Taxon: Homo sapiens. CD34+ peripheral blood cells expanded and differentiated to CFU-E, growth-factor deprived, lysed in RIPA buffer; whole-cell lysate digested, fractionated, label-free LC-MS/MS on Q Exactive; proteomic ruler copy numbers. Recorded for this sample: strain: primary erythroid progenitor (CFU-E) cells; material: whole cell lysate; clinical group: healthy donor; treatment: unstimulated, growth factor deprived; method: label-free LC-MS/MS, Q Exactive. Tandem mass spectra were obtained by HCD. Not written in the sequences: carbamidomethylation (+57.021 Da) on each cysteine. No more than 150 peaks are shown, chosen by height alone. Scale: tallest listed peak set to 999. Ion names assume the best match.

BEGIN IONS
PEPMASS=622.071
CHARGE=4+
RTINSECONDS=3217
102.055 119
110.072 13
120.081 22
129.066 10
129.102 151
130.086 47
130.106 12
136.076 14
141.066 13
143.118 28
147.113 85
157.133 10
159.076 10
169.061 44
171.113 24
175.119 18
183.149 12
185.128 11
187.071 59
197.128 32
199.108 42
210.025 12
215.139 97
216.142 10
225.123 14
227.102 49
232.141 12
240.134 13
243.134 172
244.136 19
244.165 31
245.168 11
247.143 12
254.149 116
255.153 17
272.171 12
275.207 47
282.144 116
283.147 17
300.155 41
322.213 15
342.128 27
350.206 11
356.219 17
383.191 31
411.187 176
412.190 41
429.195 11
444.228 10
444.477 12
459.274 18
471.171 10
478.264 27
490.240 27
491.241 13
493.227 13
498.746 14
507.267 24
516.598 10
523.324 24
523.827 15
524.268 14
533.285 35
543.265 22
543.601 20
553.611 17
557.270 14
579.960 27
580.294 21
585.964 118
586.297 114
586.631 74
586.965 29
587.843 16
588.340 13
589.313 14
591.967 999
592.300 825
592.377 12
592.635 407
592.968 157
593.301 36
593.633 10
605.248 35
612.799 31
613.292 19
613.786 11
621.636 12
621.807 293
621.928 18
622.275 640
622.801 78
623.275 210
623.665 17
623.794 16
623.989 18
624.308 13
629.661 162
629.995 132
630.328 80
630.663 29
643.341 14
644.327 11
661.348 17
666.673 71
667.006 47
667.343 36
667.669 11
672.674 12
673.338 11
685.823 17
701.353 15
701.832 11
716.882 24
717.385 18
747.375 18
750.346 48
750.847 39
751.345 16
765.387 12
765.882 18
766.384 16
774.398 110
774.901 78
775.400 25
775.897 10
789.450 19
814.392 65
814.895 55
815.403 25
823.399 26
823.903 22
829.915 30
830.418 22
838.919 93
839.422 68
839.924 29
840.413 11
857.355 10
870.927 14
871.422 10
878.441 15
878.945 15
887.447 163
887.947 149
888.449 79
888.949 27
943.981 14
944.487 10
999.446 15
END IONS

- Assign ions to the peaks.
  147.113 is y1 +K | 275.207 is y2 +K | 661.348 is y5 +QEE | 789.450 is y6 +K | 459.274 is y7(2+) +K | 523.324 is y8(2+) +K | 587.843 is y9(2+) +E | 716.882 is y11(2+) +EE | 478.264 is y11(3+) | 774.398 is y12(2+) +D | 516.598 is y12(3+) | 838.919 is y13(2+) +E | 887.447 is y14(2+) +P | 591.967 is y14(3+) | 943.981 is y15(2+) +L | 629.661 is y15(3+) | 672.674 is y16(3+) +E | 171.113 is b1 +(ac)-K | 300.155 is b2 +E | 129.102 is y1-H2O | 130.086 is y1-NH3 | 643.341 is y5-H2O | 644.327 is y5-NH3 | 765.387 is y12-H2O(2+) | 765.882 is y12-NH3(2+) | 829.915 is y13-H2O(2+) | 878.441 is y14-H2O(2+) | 282.144 is b2-H2O | 143.118 is a1 | 159.076 is internal EG-CO | 169.061 is internal EG-H2O | 187.071 is internal EG | 199.108 is internal PE-CO | 215.139 is internal LE-CO | 225.123 is internal LE-H2O | 227.102 is internal PE | 243.134 is internal LE | 342.128 is internal PED | 356.219 is internal LEL | 429.195 is internal EGLE | 471.171 is internal PEDE | 102.055 is imm(E) | 130.106 is y1-H2O iso1 | 216.142 is internal LE-CO iso1 | 244.136 is internal LE iso1 | 283.147 is b2-H2O iso1 | 523.827 is y8(2+) iso1 | 588.340 is y9(2+) iso1 | 592.300 is y14(3+) iso1 | 592.635 is y14(3+) iso2 | 592.968 is y14(3+) iso3 | 629.995 is y15(3+) iso1 | 630.328 is y15(3+) iso2 | 630.663 is y15(3+) iso3 | 717.385 is y11(2+) iso1 | 766.384 is y12-NH3(2+) iso1 | 774.901 is y12(2+) iso1 | 775.400 is y12(2+) iso2 | 775.897 is y12(2+) iso3 | 830.418 is y13-H2O(2+) iso1 | 839.422 is y13(2+) iso1 | 839.924 is y13(2+) iso2 | 878.945 is y14-H2O(2+) iso1 | 887.947 is y14(2+) iso1 | 888.449 is y14(2+) iso2 | 888.949 is y14(2+) iso3 | 944.487 is y15(2+) iso1

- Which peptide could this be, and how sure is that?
  (ac)-KEGLELPEDEEEKKKQEEKK (almost certain)

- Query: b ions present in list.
  b1 and b2.

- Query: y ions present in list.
  y1, y2, y5, y6, y7, y8, y9, y11, y12, y13, y14, y15 and y16.